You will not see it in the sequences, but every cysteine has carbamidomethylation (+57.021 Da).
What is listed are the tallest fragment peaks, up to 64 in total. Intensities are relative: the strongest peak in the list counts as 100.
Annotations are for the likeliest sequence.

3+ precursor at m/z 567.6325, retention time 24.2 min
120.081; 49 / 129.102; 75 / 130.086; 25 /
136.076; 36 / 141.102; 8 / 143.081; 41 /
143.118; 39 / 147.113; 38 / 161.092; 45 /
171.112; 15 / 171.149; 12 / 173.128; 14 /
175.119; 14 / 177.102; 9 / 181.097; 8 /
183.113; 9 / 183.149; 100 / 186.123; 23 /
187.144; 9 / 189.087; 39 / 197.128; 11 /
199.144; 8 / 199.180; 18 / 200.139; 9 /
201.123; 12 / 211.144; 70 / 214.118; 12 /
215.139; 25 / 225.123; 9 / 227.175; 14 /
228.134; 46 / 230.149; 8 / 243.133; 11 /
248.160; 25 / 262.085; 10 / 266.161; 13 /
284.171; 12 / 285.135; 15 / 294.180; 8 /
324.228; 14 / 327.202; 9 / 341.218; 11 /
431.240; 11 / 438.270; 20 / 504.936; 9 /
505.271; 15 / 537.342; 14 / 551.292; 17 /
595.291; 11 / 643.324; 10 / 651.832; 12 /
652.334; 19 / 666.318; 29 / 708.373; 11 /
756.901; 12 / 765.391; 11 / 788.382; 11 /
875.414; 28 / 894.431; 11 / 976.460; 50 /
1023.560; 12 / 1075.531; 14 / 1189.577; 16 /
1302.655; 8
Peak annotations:
mz,ion
147.113,y1 +K
284.171,y2 +H
431.240,y3 +F
788.382,y6 +GYH
875.414,y7 +S
976.460,y8 +T
1075.531,y9 +V
1189.577,y10 +N
595.291,y10²⁺
1302.655,y11 +L
651.832,y11²⁺
708.373,y12²⁺ +L
756.901,y13²⁺ +P
504.936,y13³⁺
189.087,b2 +ST
129.102,y1-H2O
130.086,y1-NH3
266.161,y2-H2O
643.324,y11-NH3²⁺
161.092,a2
324.228,int. PLL
327.202,int. LNV
341.218,int. LLN
438.270,int. PLLN
537.342,int. PLLNV
120.081,F immonium
136.076,Y immonium
505.271,y13³⁺ 13C
ID: STPLLNVTSGYHFHK
Estimated probability: 99%
Molecular formula: C78H117N21O22
Calculated monoisotopic mass: 1699.8682 Da
Matched intensity: 47%
Backbone bonds with an ion: 11 of 14
Protein: HTH domain protein (niaR, C7G7P7)
Species: Roseburia intestinalis
Order taken from the database: S1-T2, G10-H12

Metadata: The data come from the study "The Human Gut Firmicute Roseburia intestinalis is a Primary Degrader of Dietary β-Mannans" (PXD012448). The sample was taken from Roseburia intestinalis L1-82. Conditions of this sample: strain: L1-82; genome: PRJNA30005; medium: YCFA with 0.5% glucose; time: mid-exponential phase. The protease here was trypsin. The mass spectrometer used was Q Exactive, with HCD as the fragmentation method.